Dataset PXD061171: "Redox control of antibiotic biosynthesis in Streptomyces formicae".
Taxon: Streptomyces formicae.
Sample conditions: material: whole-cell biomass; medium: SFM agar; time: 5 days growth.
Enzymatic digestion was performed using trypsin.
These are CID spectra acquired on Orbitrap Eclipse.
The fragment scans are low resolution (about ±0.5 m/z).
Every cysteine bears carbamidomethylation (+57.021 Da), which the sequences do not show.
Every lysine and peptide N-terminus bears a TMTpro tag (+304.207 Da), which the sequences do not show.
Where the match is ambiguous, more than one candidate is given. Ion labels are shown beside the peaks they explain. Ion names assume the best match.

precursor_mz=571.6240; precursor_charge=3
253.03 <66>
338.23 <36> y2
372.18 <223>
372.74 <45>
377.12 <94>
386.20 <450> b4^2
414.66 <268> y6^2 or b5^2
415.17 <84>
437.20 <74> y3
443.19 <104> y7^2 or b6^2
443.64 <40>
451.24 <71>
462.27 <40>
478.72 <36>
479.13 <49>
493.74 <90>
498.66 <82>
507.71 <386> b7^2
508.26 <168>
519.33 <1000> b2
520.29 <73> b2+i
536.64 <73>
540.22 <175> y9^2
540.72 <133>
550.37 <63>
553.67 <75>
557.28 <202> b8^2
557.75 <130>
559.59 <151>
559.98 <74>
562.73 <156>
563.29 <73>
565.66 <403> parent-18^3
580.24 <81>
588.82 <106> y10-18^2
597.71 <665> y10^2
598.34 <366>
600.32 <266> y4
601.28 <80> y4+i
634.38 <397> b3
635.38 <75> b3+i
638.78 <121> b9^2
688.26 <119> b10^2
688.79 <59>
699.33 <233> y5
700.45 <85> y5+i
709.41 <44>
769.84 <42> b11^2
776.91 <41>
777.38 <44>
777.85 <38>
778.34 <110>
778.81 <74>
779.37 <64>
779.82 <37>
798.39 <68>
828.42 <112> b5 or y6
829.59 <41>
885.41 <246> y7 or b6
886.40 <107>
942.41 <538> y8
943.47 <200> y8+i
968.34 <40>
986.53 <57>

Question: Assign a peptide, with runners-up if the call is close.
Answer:
* VDDHGGEVYVYR [very high, 99%]

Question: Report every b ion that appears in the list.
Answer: b2, b3, b4, b7, b8, b9, b10 and b11.

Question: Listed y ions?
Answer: y2, y3, y4, y5, y8, y9 and y10.

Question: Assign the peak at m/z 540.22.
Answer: The peak at m/z 540.22 is assigned to y9^2, which represents the last 9 residues (HGGEVYVYR), charge 2+.